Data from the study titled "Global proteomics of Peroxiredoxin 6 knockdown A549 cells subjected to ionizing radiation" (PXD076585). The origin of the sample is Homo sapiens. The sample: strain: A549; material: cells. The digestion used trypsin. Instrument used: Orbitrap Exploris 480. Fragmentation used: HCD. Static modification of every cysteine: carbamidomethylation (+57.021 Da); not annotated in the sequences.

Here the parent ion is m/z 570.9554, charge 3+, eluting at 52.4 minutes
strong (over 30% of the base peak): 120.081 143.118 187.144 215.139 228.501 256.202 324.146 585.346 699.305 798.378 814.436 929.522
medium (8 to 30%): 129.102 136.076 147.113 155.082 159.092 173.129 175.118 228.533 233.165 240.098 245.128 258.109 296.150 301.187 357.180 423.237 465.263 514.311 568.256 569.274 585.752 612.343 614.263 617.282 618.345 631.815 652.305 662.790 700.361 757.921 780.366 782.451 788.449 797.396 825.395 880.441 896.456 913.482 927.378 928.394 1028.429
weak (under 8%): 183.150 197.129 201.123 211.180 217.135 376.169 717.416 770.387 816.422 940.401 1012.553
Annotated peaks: no assignments
Best candidate: unidentified
Observed mass: 1709.844 Da